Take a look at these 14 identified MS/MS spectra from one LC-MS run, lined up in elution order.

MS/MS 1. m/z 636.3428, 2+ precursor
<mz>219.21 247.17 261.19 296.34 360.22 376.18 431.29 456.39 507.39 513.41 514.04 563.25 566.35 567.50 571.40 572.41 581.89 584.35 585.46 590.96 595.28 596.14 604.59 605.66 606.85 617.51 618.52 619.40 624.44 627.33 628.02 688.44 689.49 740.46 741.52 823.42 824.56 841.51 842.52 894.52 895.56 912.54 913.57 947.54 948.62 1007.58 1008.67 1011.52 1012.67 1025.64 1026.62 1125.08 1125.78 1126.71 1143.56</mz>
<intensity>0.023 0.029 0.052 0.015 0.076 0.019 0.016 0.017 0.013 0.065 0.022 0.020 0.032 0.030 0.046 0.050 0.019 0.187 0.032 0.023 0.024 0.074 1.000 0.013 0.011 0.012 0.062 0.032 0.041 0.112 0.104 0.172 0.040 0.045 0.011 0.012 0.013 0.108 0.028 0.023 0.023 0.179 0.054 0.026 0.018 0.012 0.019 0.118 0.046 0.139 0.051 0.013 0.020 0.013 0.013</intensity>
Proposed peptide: M[Oxidation]VLATRPPENK
Match confidence: 99%
Chemical formula: C54H94N16O17S | Error: +0.5 ppm | Observed mass: 1270.671 Da
Annotated peaks: 219.21 is a2 | 247.17 is b2 | 261.19 is y2 | 360.22 is b3 | 431.29 is b4 | 513.41 is y9²⁺ | 566.35 is y5-H2O | 584.35 is y5 | 585.46 is y5 13C | 627.33 is precursor-H2O²⁺ | 688.44 is b6 | 689.49 is b6 13C | 740.46 is y6 | 741.52 is y6 13C | 841.51 is y7 | 842.52 is y7 13C | 894.52 is y8-H2O | 912.54 is y8 | 913.57 is y8 13C | 1011.52 is b9 | 1012.67 is b9 13C | 1025.64 is y9 | 1026.62 is y9 13C

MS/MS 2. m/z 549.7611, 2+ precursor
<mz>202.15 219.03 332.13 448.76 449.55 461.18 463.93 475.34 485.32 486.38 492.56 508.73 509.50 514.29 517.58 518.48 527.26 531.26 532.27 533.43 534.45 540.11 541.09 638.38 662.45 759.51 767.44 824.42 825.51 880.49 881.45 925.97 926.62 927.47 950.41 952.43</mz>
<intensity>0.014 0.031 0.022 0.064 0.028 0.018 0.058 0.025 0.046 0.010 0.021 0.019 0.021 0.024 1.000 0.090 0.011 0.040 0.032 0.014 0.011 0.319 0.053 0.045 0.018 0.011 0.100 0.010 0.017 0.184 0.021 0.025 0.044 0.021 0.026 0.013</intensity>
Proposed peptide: AM[Oxidation]IEYAQEK
Match confidence: 99%
Chemical formula: C47H75N11O17S | Error: +1.2 ppm | Protein: ATP synthase subunit delta (atpH, Q8A9U8) | Observed mass: 1097.508 Da
Annotated peaks: 219.03 is b2 | 332.13 is b3 | 475.34 is y4 | 514.29 is y8²⁺ | 638.38 is y5 | 767.44 is y6 | 880.49 is y7 | 881.45 is y7 13C | 952.43 is b8

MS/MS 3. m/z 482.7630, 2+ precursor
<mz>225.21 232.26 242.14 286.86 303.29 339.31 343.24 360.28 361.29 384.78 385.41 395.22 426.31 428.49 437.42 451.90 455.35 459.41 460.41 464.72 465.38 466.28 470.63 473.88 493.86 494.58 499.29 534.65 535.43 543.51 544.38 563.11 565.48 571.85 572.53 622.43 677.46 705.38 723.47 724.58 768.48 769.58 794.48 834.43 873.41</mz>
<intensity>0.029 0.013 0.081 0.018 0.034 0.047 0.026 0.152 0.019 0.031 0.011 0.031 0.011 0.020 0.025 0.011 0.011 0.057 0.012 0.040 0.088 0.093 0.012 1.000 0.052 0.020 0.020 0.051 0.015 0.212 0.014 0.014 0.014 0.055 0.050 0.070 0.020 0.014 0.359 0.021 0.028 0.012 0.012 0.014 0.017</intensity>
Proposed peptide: LQTGVAYGR
Match confidence: 99%
Chemical formula: C42H69N13O13 | Error: -2.4 ppm | Observed mass: 963.511 Da
Annotated peaks: 225.21 is b2-NH3 | 242.14 is b2 | 343.24 is b3 | 395.22 is y3 | 466.28 is y4 | 473.88 is precursor-H2O²⁺ | 622.43 is y6 | 723.47 is y7 | 724.58 is y7 13C

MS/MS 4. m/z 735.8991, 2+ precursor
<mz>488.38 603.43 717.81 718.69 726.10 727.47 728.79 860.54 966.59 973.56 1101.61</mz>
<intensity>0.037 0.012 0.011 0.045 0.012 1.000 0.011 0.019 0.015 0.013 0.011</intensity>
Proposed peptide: QQIQIEKDEAIR
Match confidence: 90%
Chemical formula: C62H107N19O22 | Error: -0.1 ppm | Protein: ATP synthase subunit b (atpF, Q8A9U9) | Observed mass: 1469.784 Da
Annotated peaks: 488.38 is y4 | 603.43 is y5 | 966.59 is b8-NH3

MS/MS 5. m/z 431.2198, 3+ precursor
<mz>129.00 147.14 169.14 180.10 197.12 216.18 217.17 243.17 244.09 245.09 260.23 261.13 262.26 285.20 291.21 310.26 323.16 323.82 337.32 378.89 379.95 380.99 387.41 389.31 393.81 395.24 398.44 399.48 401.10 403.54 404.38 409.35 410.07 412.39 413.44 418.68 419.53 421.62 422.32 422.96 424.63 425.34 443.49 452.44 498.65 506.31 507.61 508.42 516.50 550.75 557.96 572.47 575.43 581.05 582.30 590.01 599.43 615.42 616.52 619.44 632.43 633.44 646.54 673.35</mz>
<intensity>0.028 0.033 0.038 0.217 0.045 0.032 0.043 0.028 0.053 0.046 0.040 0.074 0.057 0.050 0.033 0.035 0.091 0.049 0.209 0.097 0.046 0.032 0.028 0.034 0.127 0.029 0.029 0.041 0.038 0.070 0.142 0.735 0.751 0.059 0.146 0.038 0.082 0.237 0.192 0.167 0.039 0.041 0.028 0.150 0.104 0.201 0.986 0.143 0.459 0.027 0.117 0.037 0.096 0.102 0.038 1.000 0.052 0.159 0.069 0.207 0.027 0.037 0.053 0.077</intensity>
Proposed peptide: LM[Oxidation]QFHLSQSGK
Match confidence: 99%
Chemical formula: C56H90N16O17S | Error: -1.1 ppm | Observed mass: 1290.638 Da
Annotated peaks: 147.14 is y1 | 261.13 is b2 | 291.21 is y3 | 310.26 is y6²⁺ | 337.32 is b5²⁺ | 378.89 is y7²⁺ | 389.31 is b3 | 393.81 is b6²⁺ or y10³⁺ | 419.53 is y4 | 452.44 is y8²⁺ | 506.31 is y5 | 516.50 is y9²⁺ | 581.05 is y10-H2O²⁺ | 590.01 is y10²⁺ | 619.44 is y6 | 673.35 is b5

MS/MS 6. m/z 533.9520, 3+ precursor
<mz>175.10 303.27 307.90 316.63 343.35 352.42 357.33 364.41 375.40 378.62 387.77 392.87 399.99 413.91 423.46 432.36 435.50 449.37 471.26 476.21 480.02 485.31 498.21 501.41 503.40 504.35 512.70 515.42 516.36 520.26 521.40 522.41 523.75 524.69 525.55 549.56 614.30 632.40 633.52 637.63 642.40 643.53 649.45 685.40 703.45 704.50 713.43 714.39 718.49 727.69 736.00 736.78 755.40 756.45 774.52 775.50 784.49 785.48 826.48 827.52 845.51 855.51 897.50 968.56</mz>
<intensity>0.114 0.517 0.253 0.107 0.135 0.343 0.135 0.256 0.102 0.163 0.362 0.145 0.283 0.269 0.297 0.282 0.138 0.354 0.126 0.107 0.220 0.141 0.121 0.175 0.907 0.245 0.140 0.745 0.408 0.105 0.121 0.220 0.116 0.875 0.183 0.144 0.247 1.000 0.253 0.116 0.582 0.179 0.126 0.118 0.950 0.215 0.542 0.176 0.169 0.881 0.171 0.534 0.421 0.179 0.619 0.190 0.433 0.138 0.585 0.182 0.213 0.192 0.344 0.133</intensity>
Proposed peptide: IGRDAEIAAAEAERK
Match confidence: 99%
Chemical formula: C66H114N22O24 | Error: -2.2 ppm | Observed mass: 1598.834 Da
Annotated peaks: 303.27 is y2 | 352.42 is y6²⁺ | 387.77 is y7²⁺ | 413.91 is b8²⁺ | 423.46 is y8²⁺ | 432.36 is y3 | 449.37 is b9²⁺ | 480.02 is y9²⁺ | 503.40 is y4 | 504.35 is y4 13C | 549.56 is b11²⁺ | 632.40 is y5 | 633.52 is y5 13C | 637.63 is y12²⁺ | 642.40 is b6 | 643.53 is b6 13C | 649.45 is b13²⁺ | 685.40 is y6-H2O | 703.45 is y6 | 704.50 is y6 13C | 718.49 is b14-H2O²⁺ | 727.69 is b14²⁺ | 755.40 is b7 | 756.45 is b7 13C | 774.52 is y7 | 775.50 is y7 13C | 826.48 is b8 | 827.52 is b8 13C | 845.51 is y8 | 897.50 is b9 | 968.56 is b10

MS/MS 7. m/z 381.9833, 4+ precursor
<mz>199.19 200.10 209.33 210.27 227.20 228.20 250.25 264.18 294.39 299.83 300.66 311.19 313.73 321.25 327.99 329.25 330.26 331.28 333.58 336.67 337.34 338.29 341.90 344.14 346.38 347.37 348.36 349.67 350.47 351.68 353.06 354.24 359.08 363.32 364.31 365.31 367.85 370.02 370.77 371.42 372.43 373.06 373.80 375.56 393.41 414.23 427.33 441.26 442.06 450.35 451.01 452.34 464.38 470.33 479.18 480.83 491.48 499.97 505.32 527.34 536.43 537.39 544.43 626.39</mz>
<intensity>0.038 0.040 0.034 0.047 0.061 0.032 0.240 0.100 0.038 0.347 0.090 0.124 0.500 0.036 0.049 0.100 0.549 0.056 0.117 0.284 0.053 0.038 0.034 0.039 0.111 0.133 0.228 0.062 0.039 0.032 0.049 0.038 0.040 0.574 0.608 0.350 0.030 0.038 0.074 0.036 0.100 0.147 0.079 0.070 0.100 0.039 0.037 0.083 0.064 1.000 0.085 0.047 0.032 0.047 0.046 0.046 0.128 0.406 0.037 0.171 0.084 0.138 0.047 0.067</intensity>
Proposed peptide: GKDLLVNIAQTKPK
Match confidence: 99%
Chemical formula: C68H121N19O20 | Error: +0.4 ppm | Observed mass: 1523.904 Da
Annotated peaks: 264.18 is b5²⁺ | 313.73 is b6²⁺ | 372.43 is y3 | 393.41 is y7²⁺ | 414.23 is b4 | 450.35 is y8²⁺ | 499.97 is y9²⁺ | 527.34 is b5 | 626.39 is b6

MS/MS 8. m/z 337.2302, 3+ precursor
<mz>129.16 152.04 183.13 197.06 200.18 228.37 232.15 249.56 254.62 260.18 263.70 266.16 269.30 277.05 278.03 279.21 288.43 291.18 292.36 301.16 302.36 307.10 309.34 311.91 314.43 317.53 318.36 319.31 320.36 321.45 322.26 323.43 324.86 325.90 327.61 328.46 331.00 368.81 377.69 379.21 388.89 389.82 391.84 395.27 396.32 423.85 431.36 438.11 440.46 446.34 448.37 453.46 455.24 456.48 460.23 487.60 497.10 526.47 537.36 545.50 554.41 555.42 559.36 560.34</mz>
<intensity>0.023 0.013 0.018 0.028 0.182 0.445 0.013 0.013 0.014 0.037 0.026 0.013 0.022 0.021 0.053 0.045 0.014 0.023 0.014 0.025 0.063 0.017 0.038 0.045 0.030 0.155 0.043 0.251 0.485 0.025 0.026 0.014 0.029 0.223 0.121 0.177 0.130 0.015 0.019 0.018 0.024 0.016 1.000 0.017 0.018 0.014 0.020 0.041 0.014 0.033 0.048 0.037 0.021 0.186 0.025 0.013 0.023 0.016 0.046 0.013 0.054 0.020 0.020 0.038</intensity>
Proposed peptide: NLVKVPVLK
Match confidence: 99%
Chemical formula: C48H88N12O11 | Error: -0.8 ppm | Protein: Small ribosomal subunit protein uS5 (rpsE, Q8A493) | Observed mass: 1008.669 Da
Annotated peaks: 200.18 is a2 | 228.37 is b2 or b4²⁺ | 309.34 is b3-H2O | 317.53 is b6-H2O²⁺ | 391.84 is y7²⁺ | 456.48 is y4 | 554.41 is b5

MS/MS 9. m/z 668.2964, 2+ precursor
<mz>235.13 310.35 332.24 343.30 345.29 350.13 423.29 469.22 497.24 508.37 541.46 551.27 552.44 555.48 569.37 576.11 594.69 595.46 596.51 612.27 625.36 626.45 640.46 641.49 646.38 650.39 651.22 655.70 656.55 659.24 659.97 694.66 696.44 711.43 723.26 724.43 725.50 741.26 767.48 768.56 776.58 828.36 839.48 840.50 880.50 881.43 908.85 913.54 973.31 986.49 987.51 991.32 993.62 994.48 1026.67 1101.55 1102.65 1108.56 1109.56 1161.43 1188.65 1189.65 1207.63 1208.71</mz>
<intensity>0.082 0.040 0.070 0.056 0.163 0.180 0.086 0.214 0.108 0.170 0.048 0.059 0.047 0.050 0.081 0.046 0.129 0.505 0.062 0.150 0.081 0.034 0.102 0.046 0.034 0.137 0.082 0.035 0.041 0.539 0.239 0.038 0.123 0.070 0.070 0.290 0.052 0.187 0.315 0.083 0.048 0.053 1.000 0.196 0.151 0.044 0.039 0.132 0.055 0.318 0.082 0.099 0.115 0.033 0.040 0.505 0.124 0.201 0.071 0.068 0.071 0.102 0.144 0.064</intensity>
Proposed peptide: FSDFDESYGLR
Match confidence: 99%
Chemical formula: C60H82N14O21 | Error: +0.3 ppm | Protein: Thiol peroxidase (tpx, A0A0P0FKD8) | Observed mass: 1334.578 Da
Annotated peaks: 235.13 is b2 | 332.24 is b3-H2O | 345.29 is y3 | 350.13 is b3 | 469.22 is a4 | 497.24 is b4 | 508.37 is y4 | 551.27 is y9²⁺ | 595.46 is y5 | 596.51 is y5 13C | 612.27 is b5 | 659.24 is precursor-H2O²⁺ | 723.26 is b6-H2O | 724.43 is y6 | 725.50 is y6 13C | 741.26 is b6 | 828.36 is b7 | 839.48 is y7 | 840.50 is y7 13C | 986.49 is y8 | 987.51 is y8 13C | 991.32 is b8 | 1101.55 is y9 | 1102.65 is y9 13C | 1161.43 is b10 | 1188.65 is y10

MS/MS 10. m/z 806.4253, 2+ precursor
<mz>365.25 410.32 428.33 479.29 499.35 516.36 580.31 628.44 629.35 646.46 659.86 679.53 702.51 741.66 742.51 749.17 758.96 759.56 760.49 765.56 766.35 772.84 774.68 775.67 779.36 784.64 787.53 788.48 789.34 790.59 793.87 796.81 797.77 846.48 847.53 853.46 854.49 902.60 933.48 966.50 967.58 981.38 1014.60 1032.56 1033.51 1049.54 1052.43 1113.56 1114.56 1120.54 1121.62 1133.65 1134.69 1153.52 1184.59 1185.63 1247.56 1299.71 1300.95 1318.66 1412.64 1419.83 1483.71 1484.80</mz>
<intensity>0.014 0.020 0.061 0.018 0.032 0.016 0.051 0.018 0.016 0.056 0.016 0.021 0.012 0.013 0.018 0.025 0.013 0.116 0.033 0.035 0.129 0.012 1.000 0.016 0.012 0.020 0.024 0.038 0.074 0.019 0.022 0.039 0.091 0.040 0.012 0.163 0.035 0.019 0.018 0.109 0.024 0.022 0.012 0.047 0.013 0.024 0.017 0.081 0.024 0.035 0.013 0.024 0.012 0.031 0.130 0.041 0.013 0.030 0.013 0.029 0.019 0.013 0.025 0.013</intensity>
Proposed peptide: KALDAFISSVTNAM[Oxidation]K
Match confidence: 99%
Chemical formula: C70H118N18O23S | Error: +1.4 ppm | Protein: DNA-binding protein HU-beta (hupB, A0A0P0EZV0) | Observed mass: 1610.836 Da
Annotated peaks: 365.25 is y3 | 410.32 is b4-H2O | 428.33 is b4 | 479.29 is y4 | 499.35 is b5 | 580.31 is y5 | 646.46 is b6 | 679.53 is y6 | 759.56 is b7 | 760.49 is b7 13C | 766.35 is y7 | 797.77 is precursor-H2O²⁺ | 846.48 is b8 | 847.53 is b8 13C | 853.46 is y8 | 854.49 is y8 13C | 933.48 is b9 | 966.50 is y9 | 967.58 is y9 13C | 1032.56 is b10 | 1033.51 is b10 13C | 1113.56 is y10 | 1114.56 is y10 13C | 1133.65 is b11 | 1134.69 is b11 13C | 1184.59 is y11 | 1185.63 is y11 13C | 1299.71 is y12 | 1318.66 is b13 | 1483.71 is y14 | 1484.80 is y14 13C

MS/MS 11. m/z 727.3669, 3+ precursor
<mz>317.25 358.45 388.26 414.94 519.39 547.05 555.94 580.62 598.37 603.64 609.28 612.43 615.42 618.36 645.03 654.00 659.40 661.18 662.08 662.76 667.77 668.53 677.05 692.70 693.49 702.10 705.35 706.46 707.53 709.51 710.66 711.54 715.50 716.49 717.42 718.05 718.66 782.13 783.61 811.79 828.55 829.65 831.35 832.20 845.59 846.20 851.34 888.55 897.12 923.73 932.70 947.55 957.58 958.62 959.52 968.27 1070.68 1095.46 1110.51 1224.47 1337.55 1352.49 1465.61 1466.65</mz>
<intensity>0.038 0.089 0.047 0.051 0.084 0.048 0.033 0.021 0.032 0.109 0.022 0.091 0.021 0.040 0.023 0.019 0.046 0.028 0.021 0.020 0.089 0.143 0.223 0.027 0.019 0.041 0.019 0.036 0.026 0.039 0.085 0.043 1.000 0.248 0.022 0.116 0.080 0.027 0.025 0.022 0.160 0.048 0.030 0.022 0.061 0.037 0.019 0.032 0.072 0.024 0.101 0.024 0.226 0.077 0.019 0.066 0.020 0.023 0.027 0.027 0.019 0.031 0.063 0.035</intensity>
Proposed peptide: KDGNSINAM[Oxidation]YLELPVMAAAR
Match confidence: 99%
Chemical formula: C93H154N26O30S2 | Error: +1.1 ppm | Observed mass: 2179.079 Da
Annotated peaks: 317.25 is y3 | 358.45 is y7²⁺ | 388.26 is y4 | 519.39 is y5 | 555.94 is b10²⁺ | 598.37 is b6-NH3 | 612.43 is b11²⁺ | 615.42 is b6 | 618.36 is y6 | 667.77 is b12-H2O²⁺ | 677.05 is b12²⁺ | 715.50 is y7 | 716.49 is y7 13C | 782.13 is b14²⁺ | 828.55 is y8 | 829.65 is y8 13C | 897.12 is b16²⁺ | 932.70 is b17²⁺ | 947.55 is b9 | 957.58 is y9 | 958.62 is y9 13C | 968.27 is b18²⁺ | 1070.68 is y10 | 1110.51 is b10 | 1352.49 is b12 | 1465.61 is b13 | 1466.65 is b13 13C

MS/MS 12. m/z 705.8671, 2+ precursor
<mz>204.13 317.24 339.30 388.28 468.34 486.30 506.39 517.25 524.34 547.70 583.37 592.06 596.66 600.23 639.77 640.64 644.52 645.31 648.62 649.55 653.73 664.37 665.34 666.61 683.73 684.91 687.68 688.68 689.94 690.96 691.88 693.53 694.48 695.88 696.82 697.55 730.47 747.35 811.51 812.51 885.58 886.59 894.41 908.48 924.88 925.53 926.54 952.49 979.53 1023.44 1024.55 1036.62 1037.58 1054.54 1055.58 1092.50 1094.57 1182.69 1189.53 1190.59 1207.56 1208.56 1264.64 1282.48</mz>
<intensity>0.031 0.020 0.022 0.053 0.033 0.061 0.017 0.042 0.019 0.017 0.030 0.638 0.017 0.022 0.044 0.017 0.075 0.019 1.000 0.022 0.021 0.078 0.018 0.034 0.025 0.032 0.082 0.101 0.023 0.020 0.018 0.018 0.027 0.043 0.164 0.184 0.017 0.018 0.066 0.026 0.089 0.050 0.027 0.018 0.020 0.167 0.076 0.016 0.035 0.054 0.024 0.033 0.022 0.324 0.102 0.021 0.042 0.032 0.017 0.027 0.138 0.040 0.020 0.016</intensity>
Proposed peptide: DLKENFFEAIGK
Match confidence: 99%
Chemical formula: C65H99N15O20 | Error: +0.4 ppm | Observed mass: 1409.720 Da
Annotated peaks: 204.13 is y2 | 317.24 is y3 | 339.30 is b3-H2O | 388.28 is y4 | 468.34 is b4-H2O | 486.30 is b4 | 517.25 is y5 | 583.37 is b5-NH3 | 592.06 is y10²⁺ | 600.23 is b5 | 648.62 is y11²⁺ | 664.37 is y6 | 665.34 is y6 13C | 696.82 is precursor-H2O²⁺ | 747.35 is b6 | 811.51 is y7 | 812.51 is y7 13C | 894.41 is b7 | 925.53 is y8 | 926.54 is y8 13C | 1023.44 is b8 | 1024.55 is b8 13C | 1036.62 is y9-H2O | 1054.54 is y9 | 1055.58 is y9 13C | 1094.57 is b9 | 1182.69 is y10 | 1190.59 is b10-NH3 | 1207.56 is b10 | 1208.56 is b10 13C | 1264.64 is b11

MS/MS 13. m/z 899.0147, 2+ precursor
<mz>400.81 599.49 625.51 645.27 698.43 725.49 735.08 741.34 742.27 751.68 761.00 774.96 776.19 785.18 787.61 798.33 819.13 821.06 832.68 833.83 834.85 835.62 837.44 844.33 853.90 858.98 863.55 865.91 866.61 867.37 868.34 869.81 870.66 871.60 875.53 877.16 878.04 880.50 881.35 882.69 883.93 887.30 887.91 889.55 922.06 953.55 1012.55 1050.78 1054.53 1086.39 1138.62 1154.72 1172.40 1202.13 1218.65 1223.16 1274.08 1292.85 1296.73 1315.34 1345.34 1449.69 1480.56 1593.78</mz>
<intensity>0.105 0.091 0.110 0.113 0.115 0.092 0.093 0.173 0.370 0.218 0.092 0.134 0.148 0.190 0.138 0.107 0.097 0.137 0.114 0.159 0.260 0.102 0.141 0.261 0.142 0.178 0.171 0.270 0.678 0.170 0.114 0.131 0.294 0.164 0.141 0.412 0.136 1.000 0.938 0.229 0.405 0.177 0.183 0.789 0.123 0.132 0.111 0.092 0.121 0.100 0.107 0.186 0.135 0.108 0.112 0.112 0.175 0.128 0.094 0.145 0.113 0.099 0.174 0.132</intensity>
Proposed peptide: GAAIGAAIGTAVGAGTGALIGK
Match confidence: 90%
Chemical formula: C78H137N23O25 | Error: -0.4 ppm | Observed mass: 1796.015 Da
Annotated peaks: 625.51 is b8 | 698.43 is y8-H2O | 787.61 is y9 | 844.33 is y10 | 870.66 is y21²⁺ | 889.55 is precursor-H2O²⁺ | 953.55 is b12 | 1138.62 is b15 | 1154.72 is y14-H2O | 1296.73 is b17 | 1593.78 is b20

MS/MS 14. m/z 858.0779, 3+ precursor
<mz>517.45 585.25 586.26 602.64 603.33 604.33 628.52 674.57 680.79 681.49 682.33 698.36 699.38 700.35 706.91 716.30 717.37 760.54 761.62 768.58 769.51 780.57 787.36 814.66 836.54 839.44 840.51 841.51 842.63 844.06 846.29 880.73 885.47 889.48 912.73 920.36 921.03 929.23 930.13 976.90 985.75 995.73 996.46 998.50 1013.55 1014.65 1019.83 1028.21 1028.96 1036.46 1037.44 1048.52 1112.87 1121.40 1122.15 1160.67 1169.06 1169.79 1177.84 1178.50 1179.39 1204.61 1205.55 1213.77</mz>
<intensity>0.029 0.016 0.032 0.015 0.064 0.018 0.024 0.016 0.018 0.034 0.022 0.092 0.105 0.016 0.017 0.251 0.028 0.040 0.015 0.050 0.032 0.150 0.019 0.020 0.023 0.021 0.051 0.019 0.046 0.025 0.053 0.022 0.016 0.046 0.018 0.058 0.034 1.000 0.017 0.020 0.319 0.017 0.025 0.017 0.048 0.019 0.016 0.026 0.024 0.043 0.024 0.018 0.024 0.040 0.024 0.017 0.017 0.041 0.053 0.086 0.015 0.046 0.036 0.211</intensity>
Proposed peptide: TNSNWLPSIFNDFFENEWLAK
Match confidence: 99%
Chemical formula: C121H166N28O35 | Error: +1.9 ppm | Protein: Hsp20/alpha crystallin family protein (DW011_06320, A0A0P0FDI3) | Observed mass: 2571.212 Da
Annotated peaks: 517.45 is y4 | 586.26 is b5-NH3 | 603.33 is b5 | 604.33 is b5 13C | 698.36 is b6-H2O or y11-NH3²⁺ | 699.38 is b6-NH3 | 700.35 is b6-NH3 13C | 716.30 is b6 | 717.37 is b6 13C | 760.54 is y6 | 761.62 is y6 13C | 780.57 is y12²⁺ | 842.63 is b14²⁺ | 880.73 is y14²⁺ | 889.48 is y7 | 929.23 is y15²⁺ | 985.75 is y16²⁺ | 1013.55 is b9 | 1014.65 is b9 13C | 1036.46 is y8 | 1037.44 is y8 13C | 1178.50 is b19²⁺ | 1213.77 is b20²⁺

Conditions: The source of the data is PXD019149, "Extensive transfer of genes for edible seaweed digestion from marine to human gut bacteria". Biological source: Bacteroides thetaiotaomicron. Cells harvested in mid-exponential phase; soluble proteome by sonication, then SDS-PAGE with 10 gel slices and trypsin digestion; nano-UPLC C18 reversed-phase on LTQ-Orbitrap. The sample: strain: 3731. The digestion used trypsin. The instrument was LTQ Orbitrap Classic, and the fragmentation method was CID. Expect fragment mass errors of up to 0.5 m/z.